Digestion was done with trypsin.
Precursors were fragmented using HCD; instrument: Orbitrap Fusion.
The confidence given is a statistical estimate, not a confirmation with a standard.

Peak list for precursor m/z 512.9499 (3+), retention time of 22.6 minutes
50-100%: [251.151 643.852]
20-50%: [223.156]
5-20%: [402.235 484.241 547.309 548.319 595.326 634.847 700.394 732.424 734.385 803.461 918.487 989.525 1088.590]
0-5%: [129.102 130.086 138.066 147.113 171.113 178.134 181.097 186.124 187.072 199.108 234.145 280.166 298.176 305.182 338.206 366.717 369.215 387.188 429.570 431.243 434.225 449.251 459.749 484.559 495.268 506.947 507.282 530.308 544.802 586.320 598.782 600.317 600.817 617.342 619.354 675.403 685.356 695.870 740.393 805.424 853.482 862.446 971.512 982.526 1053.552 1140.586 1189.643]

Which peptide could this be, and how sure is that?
{"HLPTVADAGKIEASK": 0.99}

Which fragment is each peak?
643.852 → y13²⁺
251.151 → b2
223.156 → a2
989.525 → y10
402.235 → y8²⁺
918.487 → y9
732.424 → y7
700.394 → y14²⁺
734.385 → b7
548.319 → b5
803.461 → y8
547.309 → y5
1088.590 → y11
634.847 → y13-H2O²⁺
484.241 → int PTVAD
595.326 → y12²⁺
544.802 → y11²⁺
199.108 → int PT
129.102 → y1-H2O
305.182 → y3
449.251 → b4
495.268 → y10²⁺
434.225 → y4
147.113 → y1
1189.643 → y12
234.145 → y2
366.717 → y7²⁺
280.166 → int PTV-H2O
507.282 → prec-H2O³⁺ iso1
459.749 → y9²⁺
171.113 → int VA
369.215 → int PTVA
675.403 → y6
181.097 → int PT-H2O
805.424 → b8
862.446 → b9
586.320 → y12-H2O²⁺
298.176 → int PTV
506.947 → prec-H2O³⁺
619.354 → b6
530.308 → b5-H2O
130.086 → y1-NH3
971.512 → y10-H2O
187.072 → int AD
431.243 → b4-H2O
695.870 → b14²⁺
387.188 → int TVAD
186.124 → int GK
429.570 → y13³⁺
338.206 → y6²⁺